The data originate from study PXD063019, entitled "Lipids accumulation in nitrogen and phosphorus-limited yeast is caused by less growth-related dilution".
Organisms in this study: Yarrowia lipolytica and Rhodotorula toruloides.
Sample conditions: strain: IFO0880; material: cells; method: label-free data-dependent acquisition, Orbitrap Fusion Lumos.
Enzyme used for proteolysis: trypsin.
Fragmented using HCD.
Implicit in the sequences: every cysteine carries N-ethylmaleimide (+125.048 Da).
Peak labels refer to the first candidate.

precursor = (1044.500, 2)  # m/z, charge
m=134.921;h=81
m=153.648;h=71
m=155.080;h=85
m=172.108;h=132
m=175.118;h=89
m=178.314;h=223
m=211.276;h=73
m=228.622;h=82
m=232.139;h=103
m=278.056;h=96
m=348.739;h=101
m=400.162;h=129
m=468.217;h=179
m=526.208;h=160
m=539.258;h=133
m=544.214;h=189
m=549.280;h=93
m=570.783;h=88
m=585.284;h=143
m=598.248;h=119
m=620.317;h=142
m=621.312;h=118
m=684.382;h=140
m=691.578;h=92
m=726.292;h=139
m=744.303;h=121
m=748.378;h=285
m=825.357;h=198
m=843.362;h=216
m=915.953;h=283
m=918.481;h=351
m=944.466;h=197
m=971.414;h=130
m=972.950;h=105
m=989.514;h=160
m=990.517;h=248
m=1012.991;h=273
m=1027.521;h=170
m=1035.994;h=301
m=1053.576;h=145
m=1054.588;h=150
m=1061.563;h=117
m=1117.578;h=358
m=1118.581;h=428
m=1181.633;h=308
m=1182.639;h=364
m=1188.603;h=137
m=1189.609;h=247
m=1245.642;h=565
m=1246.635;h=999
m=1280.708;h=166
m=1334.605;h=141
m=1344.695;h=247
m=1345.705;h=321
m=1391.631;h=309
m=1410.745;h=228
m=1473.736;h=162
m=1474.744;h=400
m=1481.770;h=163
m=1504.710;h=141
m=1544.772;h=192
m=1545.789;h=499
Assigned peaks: 175.118 (y1); 232.139 (y2); 549.280 (y5); 620.317 (y6); 748.378 (y8); 918.481 (y10); 989.514 (y11); 1117.578 (y13); 1188.603 (y14); 1245.642 (y15); 1344.695 (y16); 1473.736 (y17); 1544.772 (y18); 544.214 (b7); 744.303 (b9); 843.362 (b10); 971.414 (b12); 1053.576 (y13-CH4SO); 1181.633 (y15-CH4SO); 1280.708 (y16-CH4SO); 526.208 (b7-H2O); 726.292 (b9-H2O); 825.357 (b10-H2O); 1035.994 (precursor-NH3++); 1054.588 (y13-CH4SO M+1); 1118.581 (y13 M+1); 1182.639 (y15-CH4SO M+1); 1345.705 (y16 M+1)
Candidate: GSGGPGMAEVGAGAAGLGAAGM(ox)LGR - 0.99
Elemental formula: C84H142N28O30S2; Calculated mass: 2086.9888 Da; Matched intensity: 48%; Bonds covered: 13 of 24; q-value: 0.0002; Precursor neutral mass: 2086.985 Da; Residues whose order the peaks leave open: G1-M7, G13-A14, G16-L17, G18-A19, G21-L23